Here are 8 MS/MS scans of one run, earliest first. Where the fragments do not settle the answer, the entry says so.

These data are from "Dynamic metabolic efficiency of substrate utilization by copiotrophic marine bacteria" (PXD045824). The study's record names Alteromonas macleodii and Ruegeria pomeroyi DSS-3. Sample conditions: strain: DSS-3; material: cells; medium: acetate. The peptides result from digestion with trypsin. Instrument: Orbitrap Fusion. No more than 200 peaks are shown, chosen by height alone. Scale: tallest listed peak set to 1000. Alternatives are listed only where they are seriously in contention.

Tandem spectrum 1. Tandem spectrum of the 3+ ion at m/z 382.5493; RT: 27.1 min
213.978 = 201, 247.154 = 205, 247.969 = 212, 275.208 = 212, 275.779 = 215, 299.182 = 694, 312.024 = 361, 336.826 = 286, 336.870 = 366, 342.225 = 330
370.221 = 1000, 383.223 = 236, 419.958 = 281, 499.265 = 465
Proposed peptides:
* RAAAEEELKK via the M+1 peak - 85%
Matched peaks:
ion	m/z
y2	275.208
b3	299.182
a4	342.225
b4	370.221
b5	499.265

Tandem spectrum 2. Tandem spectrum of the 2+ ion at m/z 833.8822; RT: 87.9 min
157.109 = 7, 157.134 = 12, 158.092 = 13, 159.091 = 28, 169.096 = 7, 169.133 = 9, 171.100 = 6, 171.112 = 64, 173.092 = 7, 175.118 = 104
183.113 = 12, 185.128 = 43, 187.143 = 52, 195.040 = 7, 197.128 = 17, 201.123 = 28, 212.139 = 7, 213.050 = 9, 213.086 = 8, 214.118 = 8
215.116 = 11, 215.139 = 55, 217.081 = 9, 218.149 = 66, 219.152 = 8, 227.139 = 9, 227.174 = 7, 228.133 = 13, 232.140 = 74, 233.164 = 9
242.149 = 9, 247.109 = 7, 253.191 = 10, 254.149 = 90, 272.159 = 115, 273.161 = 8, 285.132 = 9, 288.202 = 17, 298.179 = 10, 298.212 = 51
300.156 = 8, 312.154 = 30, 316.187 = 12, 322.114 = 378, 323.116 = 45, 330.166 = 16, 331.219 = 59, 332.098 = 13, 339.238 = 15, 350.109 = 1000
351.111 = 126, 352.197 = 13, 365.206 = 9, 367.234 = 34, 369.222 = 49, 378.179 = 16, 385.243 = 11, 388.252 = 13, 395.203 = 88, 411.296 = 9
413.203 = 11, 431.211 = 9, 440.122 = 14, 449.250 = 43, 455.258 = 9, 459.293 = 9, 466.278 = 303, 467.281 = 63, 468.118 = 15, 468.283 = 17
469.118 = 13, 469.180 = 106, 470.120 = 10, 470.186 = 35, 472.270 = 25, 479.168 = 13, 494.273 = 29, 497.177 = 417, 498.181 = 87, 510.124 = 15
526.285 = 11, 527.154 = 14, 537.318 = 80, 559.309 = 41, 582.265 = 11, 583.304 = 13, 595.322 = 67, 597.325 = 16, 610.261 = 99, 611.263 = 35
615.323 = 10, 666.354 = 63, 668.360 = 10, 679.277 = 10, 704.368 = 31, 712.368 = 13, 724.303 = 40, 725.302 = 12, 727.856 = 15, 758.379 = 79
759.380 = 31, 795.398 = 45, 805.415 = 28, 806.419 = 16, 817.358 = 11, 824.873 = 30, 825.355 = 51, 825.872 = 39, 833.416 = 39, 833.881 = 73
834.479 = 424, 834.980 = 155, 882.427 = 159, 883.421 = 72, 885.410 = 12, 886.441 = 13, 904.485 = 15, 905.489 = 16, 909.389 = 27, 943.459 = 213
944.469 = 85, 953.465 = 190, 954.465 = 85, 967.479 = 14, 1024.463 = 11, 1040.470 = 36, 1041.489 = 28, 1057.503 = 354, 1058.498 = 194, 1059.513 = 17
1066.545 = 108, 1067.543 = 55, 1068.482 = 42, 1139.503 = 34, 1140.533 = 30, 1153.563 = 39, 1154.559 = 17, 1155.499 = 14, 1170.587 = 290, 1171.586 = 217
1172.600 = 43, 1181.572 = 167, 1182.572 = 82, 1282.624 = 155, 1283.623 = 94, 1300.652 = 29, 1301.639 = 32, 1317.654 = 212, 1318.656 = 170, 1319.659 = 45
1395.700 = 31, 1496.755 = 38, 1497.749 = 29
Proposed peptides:
* DN[-17.0265]HFLNGQYTVYGR - 75%
Matched peaks:
ion	m/z
y1-H2O	157.109
y1-NH3	158.092
y1	175.118
internal-TV-H2O	183.113
b2-H2O	195.040
internal-TV	201.123
b2	213.050
y2-NH3	215.116
internal-LN	228.133
y2	232.140
internal-HF	285.132
a3	322.114
a3+i	323.116
b3-H2O	332.098
b3	350.109
b3+i	351.111
y3-NH3	378.179
y3	395.203
a4	469.180
a4+i	470.186
b4-H2O	479.168
y4	494.273
b4	497.177
b4+i	498.181
a5	582.265
y5	595.322
b5	610.261
b5+i	611.263
b6	724.303
b6+i	725.302
y12^2	727.856
y6	758.379
y6+i	759.380
prec-H2O^2	824.873
prec^2	833.881
y7	886.441
b8	909.389
y8	943.459
y8+i	944.469
y9-NH3	1040.470
y9	1057.503
y9+i	1058.498
y10-NH3	1153.563
y10-NH3+i	1154.559
y10	1170.587
y10+i	1171.586
y11	1317.654
y11+i	1318.656
y11+2i	1319.659

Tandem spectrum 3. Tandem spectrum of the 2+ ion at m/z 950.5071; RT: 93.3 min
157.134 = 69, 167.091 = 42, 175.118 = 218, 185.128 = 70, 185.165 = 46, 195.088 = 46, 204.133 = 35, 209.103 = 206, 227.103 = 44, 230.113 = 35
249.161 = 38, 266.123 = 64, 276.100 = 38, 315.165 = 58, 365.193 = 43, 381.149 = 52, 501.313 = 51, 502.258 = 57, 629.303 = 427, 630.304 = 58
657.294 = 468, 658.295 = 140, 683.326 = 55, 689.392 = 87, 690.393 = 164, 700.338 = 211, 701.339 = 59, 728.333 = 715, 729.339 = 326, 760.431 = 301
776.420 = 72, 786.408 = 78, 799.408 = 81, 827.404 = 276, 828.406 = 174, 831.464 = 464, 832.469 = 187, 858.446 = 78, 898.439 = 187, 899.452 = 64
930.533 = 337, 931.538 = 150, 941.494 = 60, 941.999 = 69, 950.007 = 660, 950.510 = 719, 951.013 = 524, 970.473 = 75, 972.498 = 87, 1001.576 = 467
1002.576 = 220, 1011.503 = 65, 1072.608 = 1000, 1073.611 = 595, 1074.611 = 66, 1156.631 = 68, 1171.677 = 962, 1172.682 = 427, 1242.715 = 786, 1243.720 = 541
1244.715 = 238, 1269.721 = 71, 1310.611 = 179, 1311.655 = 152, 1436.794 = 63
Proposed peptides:
* ALYDGHAVAAVAATSALAAR via the M+1 peak - 99%
Matched peaks:
ion	m/z
a2	157.134
internal-GH-CO	167.091
y1	175.118
b2	185.128
internal-GH	195.088
internal-HA	209.103
internal-GHA	266.123
internal-GHAV	365.193
internal-DGHA	381.149
y5	501.313
a6	629.303
a6+i	630.304
b6	657.294
b6+i	658.295
y7	689.392
y15^2	690.393
a7	700.338
a7+i	701.339
b7	728.333
b7+i	729.339
y8	760.431
y17^2	776.420
a8	799.408
b8	827.404
b8+i	828.406
y9	831.464
y9+i	832.469
b9	898.439
y10	930.533
y10+i	931.538
prec-NH3^2	941.494
prec-NH3^2+i	941.999
prec^2	950.007
prec^2+i	950.510
prec^2+2i	951.013
y11	1001.576
y11+i	1002.576
y12	1072.608
y12+i	1073.611
y12+2i	1074.611
y13	1171.677
y13+i	1172.682
y14	1242.715
y14+i	1243.720
y14+2i	1244.715
b14	1311.655
y16	1436.794

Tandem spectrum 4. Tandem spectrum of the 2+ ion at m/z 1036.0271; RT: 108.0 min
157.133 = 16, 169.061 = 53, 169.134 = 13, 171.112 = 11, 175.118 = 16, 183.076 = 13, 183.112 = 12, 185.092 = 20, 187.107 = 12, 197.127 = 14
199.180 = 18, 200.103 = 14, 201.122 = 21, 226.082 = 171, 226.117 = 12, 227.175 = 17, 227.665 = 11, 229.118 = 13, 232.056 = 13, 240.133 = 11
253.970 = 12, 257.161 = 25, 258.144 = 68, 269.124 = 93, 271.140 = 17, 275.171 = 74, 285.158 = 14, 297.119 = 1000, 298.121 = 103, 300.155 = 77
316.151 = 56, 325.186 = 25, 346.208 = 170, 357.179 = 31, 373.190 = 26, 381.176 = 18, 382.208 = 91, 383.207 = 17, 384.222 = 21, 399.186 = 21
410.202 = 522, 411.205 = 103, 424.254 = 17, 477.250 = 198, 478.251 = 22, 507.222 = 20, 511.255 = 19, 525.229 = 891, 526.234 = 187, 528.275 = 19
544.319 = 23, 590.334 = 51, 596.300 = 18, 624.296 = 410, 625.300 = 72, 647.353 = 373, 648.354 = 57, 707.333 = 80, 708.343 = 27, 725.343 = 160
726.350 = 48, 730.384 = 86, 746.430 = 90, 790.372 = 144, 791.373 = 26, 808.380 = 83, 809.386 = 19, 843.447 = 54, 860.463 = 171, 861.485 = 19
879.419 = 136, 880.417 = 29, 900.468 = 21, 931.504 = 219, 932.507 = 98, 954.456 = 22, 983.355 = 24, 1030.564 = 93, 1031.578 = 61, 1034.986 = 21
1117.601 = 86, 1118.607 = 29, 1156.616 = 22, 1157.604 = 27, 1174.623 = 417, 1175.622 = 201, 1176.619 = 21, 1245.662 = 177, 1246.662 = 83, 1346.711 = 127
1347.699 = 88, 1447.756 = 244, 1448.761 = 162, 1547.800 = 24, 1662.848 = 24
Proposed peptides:
* AN[-17.0265]GALDVTTAGSVANVGLMAQK - 75%
Matched peaks:
ion	m/z
b2	169.061
internal-VA	171.112
internal-VT-H2O	183.112
internal-SV	187.107
internal-AQ	200.103
internal-VT	201.122
b3	226.082
internal-LD	229.118
y2-H2O	257.161
y2-NH3	258.144
a4	269.124
internal-NVG	271.140
y2	275.171
b4	297.119
b4+i	298.121
internal-ALD	300.155
internal-DVT	316.151
y3	346.208
internal-GALD	357.179
internal-GLMA	373.190
a5	382.208
internal-VANV	384.222
b5	410.202
b5+i	411.205
y4	477.250
y4+i	478.251
b6-H2O	507.222
b6	525.229
b6+i	526.234
y5	590.334
a7	596.300
b7	624.296
b7+i	625.300
y6	647.353
y6+i	648.354
b8-H2O	707.333
b8-H2O+i	708.343
b8	725.343
b8+i	726.350
b9-H2O	808.380
b9-H2O+i	809.386
y8	860.463
b10-H2O	879.419
b10-H2O+i	880.417
y9	931.504
y9+i	932.507
b11	954.456
y10	1030.564
y11	1117.601
y11+i	1118.607
y12-H2O	1156.616
y12-NH3	1157.604
y12	1174.623
y12+i	1175.622
y12+2i	1176.619
y13	1245.662
y13+i	1246.662
y14	1346.711
y15	1447.756
y15+i	1448.761

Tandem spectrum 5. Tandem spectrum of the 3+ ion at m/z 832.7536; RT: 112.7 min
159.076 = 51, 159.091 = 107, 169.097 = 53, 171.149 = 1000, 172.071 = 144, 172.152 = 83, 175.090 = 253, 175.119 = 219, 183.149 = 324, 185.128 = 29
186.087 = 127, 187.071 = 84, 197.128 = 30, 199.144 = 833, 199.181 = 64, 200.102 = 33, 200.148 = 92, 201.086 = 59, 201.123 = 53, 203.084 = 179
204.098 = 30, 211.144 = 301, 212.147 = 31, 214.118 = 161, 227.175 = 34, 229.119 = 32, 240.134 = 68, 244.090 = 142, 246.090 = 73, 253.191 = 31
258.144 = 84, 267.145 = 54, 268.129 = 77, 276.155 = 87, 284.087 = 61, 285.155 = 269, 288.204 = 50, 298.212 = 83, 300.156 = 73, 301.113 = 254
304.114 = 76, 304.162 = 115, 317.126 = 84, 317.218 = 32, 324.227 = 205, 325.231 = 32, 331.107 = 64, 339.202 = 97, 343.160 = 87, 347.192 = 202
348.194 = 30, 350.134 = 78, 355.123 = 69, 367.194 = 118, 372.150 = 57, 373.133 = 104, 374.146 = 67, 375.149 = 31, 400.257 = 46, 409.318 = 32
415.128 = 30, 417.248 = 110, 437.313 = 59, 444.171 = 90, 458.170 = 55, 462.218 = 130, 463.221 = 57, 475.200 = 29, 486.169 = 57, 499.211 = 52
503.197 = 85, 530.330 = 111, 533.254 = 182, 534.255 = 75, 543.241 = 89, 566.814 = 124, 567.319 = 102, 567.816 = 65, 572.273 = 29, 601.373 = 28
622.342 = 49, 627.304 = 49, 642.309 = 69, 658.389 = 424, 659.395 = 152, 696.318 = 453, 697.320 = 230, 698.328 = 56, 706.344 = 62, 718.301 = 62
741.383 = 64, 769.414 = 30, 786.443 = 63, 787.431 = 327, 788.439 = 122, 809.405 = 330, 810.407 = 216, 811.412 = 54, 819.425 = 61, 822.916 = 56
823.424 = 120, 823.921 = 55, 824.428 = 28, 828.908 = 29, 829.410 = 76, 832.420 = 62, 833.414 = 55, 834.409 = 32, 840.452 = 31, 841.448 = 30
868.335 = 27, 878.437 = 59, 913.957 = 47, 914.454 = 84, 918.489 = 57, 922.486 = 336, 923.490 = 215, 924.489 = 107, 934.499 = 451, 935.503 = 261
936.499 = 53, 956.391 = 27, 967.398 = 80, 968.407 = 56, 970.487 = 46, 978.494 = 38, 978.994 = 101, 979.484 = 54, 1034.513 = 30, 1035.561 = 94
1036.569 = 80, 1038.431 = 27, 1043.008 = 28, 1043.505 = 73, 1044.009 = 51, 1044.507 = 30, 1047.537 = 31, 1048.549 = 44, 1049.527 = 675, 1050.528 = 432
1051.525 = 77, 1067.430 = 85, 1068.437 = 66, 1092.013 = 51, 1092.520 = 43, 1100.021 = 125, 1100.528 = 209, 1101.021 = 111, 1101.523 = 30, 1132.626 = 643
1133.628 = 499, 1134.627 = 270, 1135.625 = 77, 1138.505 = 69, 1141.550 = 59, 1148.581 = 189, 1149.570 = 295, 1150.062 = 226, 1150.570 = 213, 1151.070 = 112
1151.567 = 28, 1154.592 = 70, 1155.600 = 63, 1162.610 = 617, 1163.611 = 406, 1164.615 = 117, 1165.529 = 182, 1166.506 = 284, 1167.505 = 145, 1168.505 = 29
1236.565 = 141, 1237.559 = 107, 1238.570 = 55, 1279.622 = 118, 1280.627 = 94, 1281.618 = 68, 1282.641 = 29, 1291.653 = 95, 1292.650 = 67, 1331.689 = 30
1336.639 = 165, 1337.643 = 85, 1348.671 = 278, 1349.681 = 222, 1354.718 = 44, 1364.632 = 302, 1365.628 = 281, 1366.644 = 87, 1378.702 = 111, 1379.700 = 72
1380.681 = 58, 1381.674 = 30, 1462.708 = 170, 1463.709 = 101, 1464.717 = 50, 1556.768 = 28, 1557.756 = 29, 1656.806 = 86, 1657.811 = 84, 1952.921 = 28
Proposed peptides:
* VVVNEEAVTSDAQPLLIYADAEK + a sodium ion in place of a proton (+21.982 Da) (site open) - 90%
Matched peaks:
ion	m/z
a2	171.149
a2+i	172.152
b2	199.144
b2+i	200.148
y2-H2O	258.144
y2	276.155
b3	298.212
internal-EAV	300.156
internal-PLL	324.227
internal-PLL+i	325.231
internal-QPL	339.202
internal-VNE	343.160
y3	347.192
y3+i	348.194
internal-YAD	350.134
internal-NEE-H2O	355.123
internal-NEE	373.133
internal-PLLI	437.313
internal-NEEA	444.171
y4	462.218
internal-IYAD	463.221
y5	533.254
y5+i	534.255
y10^2	566.814
y10^2+i	567.319
y10^2+2i	567.816
y6	696.318
y6+i	697.320
y6+2i	698.328
b7	741.383
y7	809.405
y7+i	810.407
y7+2i	811.412
b8-NH3	823.424
b8-NH3+i	824.428
y15^2	828.908
b8	840.452
b8+i	841.448
y16^2	878.437
y17^2	913.957
y17^2+i	914.454
y8	922.486
y8+i	923.490
y8+2i	924.489
y18^2	978.494
y9	1035.561
y9+i	1036.569
y19^2	1043.008
y20^2	1100.021
y20^2+i	1100.528
y20^2+2i	1101.021
y20^2+3i	1101.523
y10	1132.626
y10+i	1133.628
y10+2i	1134.627
y10+3i	1135.625
y21^2	1149.570
y21^2+i	1150.062
y21^2+2i	1150.570
y21^2+3i	1151.070
b11	1165.529
b12	1236.565
b12+i	1237.559
b12+2i	1238.570
a13	1336.639
a13+i	1337.643
b13	1364.632
b13+i	1365.628
b15-H2O	1556.768
y15	1656.806
y15+i	1657.811

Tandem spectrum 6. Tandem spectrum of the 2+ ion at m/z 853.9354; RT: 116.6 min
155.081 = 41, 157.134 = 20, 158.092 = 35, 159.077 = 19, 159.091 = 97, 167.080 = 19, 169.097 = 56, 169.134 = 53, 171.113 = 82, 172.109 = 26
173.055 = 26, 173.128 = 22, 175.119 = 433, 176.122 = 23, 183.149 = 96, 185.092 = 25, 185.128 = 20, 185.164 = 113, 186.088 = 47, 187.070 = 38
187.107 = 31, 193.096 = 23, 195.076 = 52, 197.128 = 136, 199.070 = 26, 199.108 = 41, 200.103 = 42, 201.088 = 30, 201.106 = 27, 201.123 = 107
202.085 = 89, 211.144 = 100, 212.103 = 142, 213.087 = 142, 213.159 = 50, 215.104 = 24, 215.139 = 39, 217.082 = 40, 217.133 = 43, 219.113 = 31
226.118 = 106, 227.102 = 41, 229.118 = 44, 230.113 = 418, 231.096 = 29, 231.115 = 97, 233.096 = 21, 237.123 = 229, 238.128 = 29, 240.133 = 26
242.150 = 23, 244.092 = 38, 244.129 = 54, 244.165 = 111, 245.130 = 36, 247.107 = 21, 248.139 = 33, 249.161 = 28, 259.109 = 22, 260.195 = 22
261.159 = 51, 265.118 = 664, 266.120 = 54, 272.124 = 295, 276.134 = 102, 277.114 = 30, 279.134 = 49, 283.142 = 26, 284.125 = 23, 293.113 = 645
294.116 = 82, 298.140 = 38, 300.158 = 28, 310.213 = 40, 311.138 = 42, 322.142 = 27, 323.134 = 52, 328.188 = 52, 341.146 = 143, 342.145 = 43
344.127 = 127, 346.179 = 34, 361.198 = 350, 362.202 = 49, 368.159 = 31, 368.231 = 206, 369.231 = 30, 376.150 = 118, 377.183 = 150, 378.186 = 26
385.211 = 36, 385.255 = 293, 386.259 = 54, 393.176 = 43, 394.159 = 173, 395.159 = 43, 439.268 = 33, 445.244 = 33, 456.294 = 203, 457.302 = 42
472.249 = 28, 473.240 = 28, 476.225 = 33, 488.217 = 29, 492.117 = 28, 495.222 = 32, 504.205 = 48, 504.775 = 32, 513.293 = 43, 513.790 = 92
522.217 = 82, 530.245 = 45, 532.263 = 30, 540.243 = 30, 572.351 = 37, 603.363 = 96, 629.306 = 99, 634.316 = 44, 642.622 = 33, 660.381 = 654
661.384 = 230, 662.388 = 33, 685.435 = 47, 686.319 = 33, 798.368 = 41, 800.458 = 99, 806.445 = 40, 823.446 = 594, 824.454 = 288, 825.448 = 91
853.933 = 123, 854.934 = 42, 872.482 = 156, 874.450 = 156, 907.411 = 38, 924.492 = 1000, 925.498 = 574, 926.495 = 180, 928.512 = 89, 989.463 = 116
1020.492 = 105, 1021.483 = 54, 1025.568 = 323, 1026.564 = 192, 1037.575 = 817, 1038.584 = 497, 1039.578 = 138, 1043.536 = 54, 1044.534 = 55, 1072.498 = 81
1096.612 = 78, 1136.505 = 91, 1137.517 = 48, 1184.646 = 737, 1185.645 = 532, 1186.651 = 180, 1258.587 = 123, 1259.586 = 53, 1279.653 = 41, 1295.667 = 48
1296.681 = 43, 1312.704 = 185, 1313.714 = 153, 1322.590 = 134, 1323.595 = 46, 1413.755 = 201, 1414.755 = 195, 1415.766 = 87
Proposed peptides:
* YETQFLTYGFAPIR via the M+1 peak - 99%
Matched peaks:
ion	m/z
y1-NH3	158.092
internal-AP	169.097
y1	175.119
y1+i	176.122
internal-PI-CO	183.149
internal-LT-H2O	197.128
internal-PI	211.144
internal-TQ-H2O	212.103
internal-ET-H2O	213.087
internal-LT	215.139
internal-FA	219.113
internal-TQ	230.113
internal-ET	231.096
internal-TQ+i	231.115
internal-QF-CO	248.139
internal-FL	261.159
a2	265.118
a2+i	266.120
internal-QF	276.134
b2	293.113
b2+i	294.116
internal-YGF	368.159
y3-NH3	368.231
y3-NH3+i	369.231
b3-H2O	376.150
internal-TQF	377.183
internal-TQF+i	378.186
y3	385.255
y3+i	386.259
b3	394.159
b3+i	395.159
y4-NH3	439.268
y4	456.294
y4+i	457.302
b4-H2O	504.205
b4	522.217
y5	603.363
y6	660.381
y6+i	661.384
y6+2i	662.388
y7	823.446
y7+i	824.454
y8	924.492
y8+i	925.498
y8+2i	926.495
y9	1037.575
y9+i	1038.584
y10	1184.646
y10+i	1185.645
y10+2i	1186.651
y11-NH3	1295.667
y11-NH3+i	1296.681
y11	1312.704
y11+i	1313.714
y12	1413.755
y12+i	1414.755
y12+2i	1415.766

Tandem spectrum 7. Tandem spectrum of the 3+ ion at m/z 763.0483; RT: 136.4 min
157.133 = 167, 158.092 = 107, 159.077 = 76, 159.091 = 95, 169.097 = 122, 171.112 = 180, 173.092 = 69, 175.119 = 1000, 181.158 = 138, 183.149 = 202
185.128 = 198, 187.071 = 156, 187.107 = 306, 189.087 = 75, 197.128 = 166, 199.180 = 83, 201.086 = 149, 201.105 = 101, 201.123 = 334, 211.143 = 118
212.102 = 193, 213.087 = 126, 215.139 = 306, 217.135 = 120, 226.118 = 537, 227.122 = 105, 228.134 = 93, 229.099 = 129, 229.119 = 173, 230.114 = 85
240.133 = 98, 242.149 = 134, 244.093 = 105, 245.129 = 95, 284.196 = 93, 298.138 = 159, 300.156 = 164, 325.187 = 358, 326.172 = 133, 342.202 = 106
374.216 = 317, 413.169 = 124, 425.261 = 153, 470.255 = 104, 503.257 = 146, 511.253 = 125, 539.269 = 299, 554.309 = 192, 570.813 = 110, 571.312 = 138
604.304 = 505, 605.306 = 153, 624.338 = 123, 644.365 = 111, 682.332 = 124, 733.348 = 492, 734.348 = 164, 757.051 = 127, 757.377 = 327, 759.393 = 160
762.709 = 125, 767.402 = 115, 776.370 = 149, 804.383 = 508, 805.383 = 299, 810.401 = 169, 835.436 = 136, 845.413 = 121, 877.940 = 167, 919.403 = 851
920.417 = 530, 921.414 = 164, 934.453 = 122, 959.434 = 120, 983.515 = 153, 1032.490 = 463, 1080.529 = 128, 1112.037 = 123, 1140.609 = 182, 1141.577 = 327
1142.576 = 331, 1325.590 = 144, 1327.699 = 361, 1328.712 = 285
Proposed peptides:
* MSLPQVEGLADLIDAETEAQR via the M+1 peak - 90%
Matched peaks:
ion	m/z
y1-NH3	158.092
y1	175.119
internal-GLA	242.149
internal-EGL	300.156
internal-PQV	325.187
internal-DLI	342.202
y3	374.216
y4	503.257
internal-PQVEG	511.253
b5-H2O	539.269
y5	604.304
y5+i	605.306
internal-PQVEGL	624.338
y6	733.348
y6+i	734.348
prec^3	762.709
y7	804.383
y7+i	805.383
y8	919.403
y9	1032.490

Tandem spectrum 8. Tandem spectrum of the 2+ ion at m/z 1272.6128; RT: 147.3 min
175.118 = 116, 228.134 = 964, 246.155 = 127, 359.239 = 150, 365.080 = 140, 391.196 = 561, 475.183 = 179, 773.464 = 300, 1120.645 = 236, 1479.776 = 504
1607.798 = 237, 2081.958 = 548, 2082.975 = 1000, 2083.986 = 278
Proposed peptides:
* LNYAPDFDEGGEDIAYALMVLAR via the M+1 peak - 90%
Matched peaks:
ion	m/z
y1	175.118
b2	228.134
y2	246.155
y3	359.239
b3	391.196
internal-PDFD	475.183
y7	773.464
y10	1120.645
y15	1607.798
y19	2081.958
y19+i	2082.975
y19+2i	2083.986